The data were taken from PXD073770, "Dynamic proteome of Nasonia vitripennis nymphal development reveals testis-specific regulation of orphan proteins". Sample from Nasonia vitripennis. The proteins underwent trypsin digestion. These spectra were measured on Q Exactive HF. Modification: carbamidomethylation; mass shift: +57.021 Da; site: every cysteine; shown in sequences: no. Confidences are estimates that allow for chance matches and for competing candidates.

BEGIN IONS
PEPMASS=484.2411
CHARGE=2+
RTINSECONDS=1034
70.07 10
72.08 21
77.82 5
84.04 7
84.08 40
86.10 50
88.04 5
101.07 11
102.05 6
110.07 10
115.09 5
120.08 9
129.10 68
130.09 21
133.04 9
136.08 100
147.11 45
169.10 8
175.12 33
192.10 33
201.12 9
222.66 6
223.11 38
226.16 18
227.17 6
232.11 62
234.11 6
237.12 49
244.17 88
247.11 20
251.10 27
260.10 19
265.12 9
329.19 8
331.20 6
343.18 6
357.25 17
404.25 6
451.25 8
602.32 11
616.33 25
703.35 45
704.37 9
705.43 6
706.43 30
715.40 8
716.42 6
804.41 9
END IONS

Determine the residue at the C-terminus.
K = lysine.

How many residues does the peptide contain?
Residues: 9.

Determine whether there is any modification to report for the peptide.
No.

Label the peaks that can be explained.
136.08 imm. Y, 129.10 y1-H2O, 237.12 a2, 703.35 y7, 147.11 y1, 84.08 imm. K-NH3, 616.33 y6, 130.09 y1-NH3, 72.08 imm. V, 247.11 b2-H2O, 70.07 imm. P, 265.12 b2, 804.41 y8, 343.18 y7-H2O 2+, 404.25 y4, 88.04 imm. D

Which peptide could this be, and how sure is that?
YTSPDGTVK, 0.99

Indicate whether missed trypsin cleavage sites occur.
Zero.

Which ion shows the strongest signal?
m/z 136.08 represents imm. Y, namely the immonium ion of tyrosine.